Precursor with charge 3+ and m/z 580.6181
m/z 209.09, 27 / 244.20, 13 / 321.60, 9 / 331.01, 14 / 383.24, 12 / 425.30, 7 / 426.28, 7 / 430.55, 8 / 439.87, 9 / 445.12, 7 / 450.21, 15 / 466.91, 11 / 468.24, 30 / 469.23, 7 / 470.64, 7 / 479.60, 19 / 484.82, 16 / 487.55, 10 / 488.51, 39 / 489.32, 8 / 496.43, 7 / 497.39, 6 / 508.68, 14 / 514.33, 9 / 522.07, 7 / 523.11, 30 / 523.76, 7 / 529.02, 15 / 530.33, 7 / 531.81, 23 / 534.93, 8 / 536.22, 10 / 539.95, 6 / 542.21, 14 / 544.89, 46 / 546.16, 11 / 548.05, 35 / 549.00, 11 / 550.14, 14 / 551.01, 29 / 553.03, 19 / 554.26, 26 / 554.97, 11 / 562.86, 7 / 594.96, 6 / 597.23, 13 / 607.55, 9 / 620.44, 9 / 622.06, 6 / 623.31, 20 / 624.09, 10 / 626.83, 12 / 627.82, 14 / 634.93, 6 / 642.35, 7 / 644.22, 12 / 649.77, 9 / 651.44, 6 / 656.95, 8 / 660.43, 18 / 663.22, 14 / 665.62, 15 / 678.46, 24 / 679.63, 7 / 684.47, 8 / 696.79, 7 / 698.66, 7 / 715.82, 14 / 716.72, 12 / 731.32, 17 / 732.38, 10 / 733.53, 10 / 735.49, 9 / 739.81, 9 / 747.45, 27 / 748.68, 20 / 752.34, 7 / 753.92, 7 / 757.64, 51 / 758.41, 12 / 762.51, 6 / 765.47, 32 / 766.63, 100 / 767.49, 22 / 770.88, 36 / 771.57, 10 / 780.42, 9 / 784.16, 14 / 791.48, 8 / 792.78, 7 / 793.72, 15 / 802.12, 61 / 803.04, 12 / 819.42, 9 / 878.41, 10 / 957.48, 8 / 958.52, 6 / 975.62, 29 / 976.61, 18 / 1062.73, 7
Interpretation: HATTGPLSPSKDC[Carbamidomethyl]GSPK
Assignment confidence: 99%
Modified residues: carbamidomethylation on C13
Mass error: +0.9 ppm
Precursor neutral mass: 1738.832 Da
Cleavage: one end was not made by the enzyme
Order not shown by the fragments: P6-L7, C13-S15, P16-K17
Annotation: 244.20 (y2); 548.05 (y5); 663.22 (y6); 791.48 (y7); 878.41 (y8); 439.87 (y8(2+)); 975.62 (y9); 488.51 (y9(2+)); 531.81 (y10(2+)); 665.62 (y13(2+)); 715.82 (y14(2+)); 766.63 (y15(2+)); 802.12 (y16(2+)); 209.09 (b2); 468.24 (b5); 678.46 (b7); 765.47 (b8); 957.48 (y9-18); 757.64 (y15-18(2+)); 450.21 (b5-18); 660.43 (b7-18); 383.24 (b8(2+) or a4); 469.23 (b5+i); 549.00 (y5+i); 679.63 (b7+i); 976.61 (y9+i)

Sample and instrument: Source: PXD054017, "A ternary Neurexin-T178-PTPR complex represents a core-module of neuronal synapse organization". The study covers Mus musculus and Rattus norvegicus. The sample: material: brain membrane fraction; treatment: affinity purification with anti-XKR6; method: Orbitrap Elite, CID top10. Proteolytic enzyme: trypsin. The fragment scans are low resolution (about ±0.5 m/z).